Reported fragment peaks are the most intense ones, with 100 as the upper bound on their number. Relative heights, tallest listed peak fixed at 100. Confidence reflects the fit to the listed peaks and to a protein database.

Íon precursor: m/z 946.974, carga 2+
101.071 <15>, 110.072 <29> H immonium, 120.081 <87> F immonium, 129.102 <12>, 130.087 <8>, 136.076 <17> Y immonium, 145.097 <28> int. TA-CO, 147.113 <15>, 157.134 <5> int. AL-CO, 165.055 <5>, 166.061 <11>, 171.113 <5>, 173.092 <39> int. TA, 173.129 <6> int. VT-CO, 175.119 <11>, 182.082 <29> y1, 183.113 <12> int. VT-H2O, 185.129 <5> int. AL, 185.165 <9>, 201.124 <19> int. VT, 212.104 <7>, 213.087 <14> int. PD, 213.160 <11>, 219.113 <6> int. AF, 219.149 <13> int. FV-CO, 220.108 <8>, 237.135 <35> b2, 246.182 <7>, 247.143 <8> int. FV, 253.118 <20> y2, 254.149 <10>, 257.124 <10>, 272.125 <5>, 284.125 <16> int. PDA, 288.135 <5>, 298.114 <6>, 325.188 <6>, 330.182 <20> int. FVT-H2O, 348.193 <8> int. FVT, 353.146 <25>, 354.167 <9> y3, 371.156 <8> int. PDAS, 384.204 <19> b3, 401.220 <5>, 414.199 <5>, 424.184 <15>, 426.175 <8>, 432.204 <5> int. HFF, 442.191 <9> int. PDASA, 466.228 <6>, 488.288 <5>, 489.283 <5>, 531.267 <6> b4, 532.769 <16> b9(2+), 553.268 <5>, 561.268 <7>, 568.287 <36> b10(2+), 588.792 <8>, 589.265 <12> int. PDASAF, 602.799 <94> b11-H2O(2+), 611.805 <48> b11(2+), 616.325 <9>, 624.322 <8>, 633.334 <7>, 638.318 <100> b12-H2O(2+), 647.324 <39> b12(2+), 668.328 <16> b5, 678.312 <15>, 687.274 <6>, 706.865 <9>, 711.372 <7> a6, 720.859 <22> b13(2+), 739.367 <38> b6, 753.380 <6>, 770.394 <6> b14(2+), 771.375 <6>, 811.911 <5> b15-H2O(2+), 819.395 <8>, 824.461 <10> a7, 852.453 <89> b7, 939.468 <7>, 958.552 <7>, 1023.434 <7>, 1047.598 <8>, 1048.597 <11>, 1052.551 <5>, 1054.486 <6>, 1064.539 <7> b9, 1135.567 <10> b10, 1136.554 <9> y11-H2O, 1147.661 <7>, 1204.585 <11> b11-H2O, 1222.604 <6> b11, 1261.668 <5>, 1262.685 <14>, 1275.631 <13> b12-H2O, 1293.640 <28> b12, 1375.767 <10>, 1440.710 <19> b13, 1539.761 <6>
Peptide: VHFFHALPDASAFVTAY
Confidence in the match: confident
Calculated monoisotopic mass: 1891.9257 Da
Share of listed intensity explained: 72%
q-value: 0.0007
Observed mass: 1891.933 Da
Peptide ends: one end was not made by the enzyme

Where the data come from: The proteins were cleaved with trypsin. The mass spectrometer used for acquisition was Q Exactive.